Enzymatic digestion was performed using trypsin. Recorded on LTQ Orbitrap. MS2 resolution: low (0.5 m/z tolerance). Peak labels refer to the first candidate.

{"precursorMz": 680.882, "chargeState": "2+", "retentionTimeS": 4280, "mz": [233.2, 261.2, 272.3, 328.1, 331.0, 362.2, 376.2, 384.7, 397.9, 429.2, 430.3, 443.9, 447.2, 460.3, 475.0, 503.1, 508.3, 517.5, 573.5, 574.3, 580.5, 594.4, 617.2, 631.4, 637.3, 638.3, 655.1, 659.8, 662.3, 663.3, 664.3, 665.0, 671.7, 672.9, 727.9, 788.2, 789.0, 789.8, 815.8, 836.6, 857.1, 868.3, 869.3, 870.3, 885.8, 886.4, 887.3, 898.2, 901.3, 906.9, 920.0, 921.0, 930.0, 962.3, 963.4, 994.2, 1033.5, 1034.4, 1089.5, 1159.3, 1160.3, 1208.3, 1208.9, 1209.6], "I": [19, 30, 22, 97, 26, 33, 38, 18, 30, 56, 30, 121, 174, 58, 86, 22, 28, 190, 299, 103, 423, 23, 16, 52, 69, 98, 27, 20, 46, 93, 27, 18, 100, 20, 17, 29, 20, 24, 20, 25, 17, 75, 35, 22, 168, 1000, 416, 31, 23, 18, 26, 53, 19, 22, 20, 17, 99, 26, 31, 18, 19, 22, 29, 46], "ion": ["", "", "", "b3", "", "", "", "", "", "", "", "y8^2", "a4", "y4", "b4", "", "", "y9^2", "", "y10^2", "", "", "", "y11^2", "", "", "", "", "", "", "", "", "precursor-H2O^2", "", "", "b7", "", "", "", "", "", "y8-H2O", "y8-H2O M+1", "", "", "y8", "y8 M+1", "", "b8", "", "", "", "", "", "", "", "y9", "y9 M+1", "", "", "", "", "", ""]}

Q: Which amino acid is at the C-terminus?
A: Lysine (K)

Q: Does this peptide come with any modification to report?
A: Yes; a heavy SILAC label on K12.

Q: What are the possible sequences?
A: VDLFPTDIGLHK(+6)
Posterior probability: 99%

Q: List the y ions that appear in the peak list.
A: y4, y8, y9, y10 and y11.

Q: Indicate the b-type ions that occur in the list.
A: b3, b4, b7 and b8.

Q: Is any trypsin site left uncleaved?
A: It has none.

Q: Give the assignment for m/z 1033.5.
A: The annotation at m/z 1033.5 is y9, which stands for the last 9 residues (FPTDIGLHK), charge 1+.